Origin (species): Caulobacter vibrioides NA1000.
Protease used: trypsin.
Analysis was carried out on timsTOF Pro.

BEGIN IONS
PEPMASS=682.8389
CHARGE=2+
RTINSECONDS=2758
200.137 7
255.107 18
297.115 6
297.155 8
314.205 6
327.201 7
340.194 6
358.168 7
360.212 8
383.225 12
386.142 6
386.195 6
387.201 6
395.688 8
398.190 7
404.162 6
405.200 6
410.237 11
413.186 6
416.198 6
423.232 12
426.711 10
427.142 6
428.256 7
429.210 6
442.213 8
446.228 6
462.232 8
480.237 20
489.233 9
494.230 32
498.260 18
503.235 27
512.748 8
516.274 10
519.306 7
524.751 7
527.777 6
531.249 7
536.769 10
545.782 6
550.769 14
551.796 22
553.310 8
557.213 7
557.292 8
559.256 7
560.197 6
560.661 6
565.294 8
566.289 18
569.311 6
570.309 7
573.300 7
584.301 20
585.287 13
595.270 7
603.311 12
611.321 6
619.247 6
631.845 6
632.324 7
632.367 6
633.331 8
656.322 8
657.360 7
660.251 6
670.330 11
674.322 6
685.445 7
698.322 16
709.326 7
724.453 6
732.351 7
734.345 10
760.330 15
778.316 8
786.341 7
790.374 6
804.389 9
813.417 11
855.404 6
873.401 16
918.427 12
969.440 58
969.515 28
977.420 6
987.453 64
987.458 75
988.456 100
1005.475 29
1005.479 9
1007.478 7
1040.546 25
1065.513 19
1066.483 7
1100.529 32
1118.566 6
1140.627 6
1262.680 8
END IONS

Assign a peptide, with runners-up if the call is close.
QVSLSSMGQSILD
How sure: 0.99

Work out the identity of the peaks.
- y3, 360.212
- y6, 632.324
- b4, 428.256
- b8, 790.374
- b9, 918.427
- b10, 1005.475
- b11, 1118.566
- y5-H2O, 557.292
- b3-H2O, 297.155
- b4-H2O, 410.237
- b5-NH3, 498.260
- b6-H2O, 584.301
- b6-NH3, 585.287
- b10-H2O, 987.458
- b10-NH3, 988.456
- b11-H2O, 1100.529
- a2, 200.137
- precursor-NH3^2+, 674.322
- internal SIL, 314.205
- internal SMGQ, 404.162

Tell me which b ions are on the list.
b4, b8, b9, b10 and b11.